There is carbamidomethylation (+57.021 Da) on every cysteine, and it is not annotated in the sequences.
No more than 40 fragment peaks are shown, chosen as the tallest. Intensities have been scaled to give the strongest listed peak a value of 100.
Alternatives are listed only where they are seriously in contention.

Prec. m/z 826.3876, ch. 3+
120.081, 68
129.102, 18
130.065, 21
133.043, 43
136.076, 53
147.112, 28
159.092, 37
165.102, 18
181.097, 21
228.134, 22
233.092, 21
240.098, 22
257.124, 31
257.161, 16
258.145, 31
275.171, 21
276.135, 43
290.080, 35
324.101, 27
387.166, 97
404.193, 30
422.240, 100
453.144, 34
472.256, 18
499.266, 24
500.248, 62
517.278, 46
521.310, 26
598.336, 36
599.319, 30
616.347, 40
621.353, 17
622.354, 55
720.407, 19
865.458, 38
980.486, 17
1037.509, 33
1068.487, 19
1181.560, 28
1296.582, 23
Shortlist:
1) QQFLVYCEIDGSGN(deam)GWTVFQK | confident
Calculated mass: 2476.1369 Da
Matched intensity: 89%
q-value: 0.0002
Taxon: Homo sapiens
Residues whose order the peaks leave open: Y6-E8, G11-S12, G15-W16
Fragment assignments: 147.112 = y1 | 275.171 = y2 | 422.240 = y3 | 521.310 = y4 | 622.354 = y5 | 865.458 = y7 | 980.486 = y8 | 1037.509 = y9 | 257.124 = b2 | 404.193 = b3 | 517.278 = b4 | 616.347 = b5 | 1068.487 = b8 | 1181.560 = b9 | 1296.582 = b10 | 129.102 = y1-18 | 257.161 = y2-18 | 258.145 = y2-17 | 240.098 = b2-17 | 387.166 = b3-17 | 499.266 = b4-18 | 500.248 = b4-17 | 598.336 = b5-18 | 599.319 = b5-17 | 276.135 = QF internal | 290.080 = CE internal | 324.101 = YC internal | 453.144 = YCE internal | 120.081 = immonium F | 133.043 = immonium C(cam) | 136.076 = immonium Y | 159.092 = immonium W

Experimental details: Proteolytic enzyme: trypsin. Data were collected on Q Exactive.